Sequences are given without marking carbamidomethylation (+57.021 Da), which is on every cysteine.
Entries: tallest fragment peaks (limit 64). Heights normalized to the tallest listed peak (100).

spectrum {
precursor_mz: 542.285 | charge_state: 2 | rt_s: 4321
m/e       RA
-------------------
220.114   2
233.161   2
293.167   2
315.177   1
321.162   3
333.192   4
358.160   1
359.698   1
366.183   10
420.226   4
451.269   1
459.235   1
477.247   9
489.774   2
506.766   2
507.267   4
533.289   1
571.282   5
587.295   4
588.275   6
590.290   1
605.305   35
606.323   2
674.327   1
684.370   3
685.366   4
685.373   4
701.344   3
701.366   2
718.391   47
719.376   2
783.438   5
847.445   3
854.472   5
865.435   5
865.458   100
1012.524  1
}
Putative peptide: AFFLQGSWK
Assignment confidence: almost certain
Runners-up: n/a
Modified residues: none | Molecular formula: C54H74N12O12 | Neutral mass: 1082.555 Da | Residues the ladder does not order: W8-K9
Peak labels:
- y2, 333.192
- y3, 420.226
- y4, 477.247
- y5, 605.305
- y6, 718.391
- y6 2+, 359.698
- y7, 865.458
- y8, 1012.524
- y8 2+, 506.766
- b3, 366.183
- y4-H2O, 459.235
- y5-H2O, 587.295
- y5-NH3, 588.275
- y6-NH3, 701.366
- y7-H2O, 847.445

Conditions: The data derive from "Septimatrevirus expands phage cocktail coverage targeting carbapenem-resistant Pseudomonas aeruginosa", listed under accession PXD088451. The enzyme used for digestion was trypsin. The instrument in this experiment was timsTOF HT.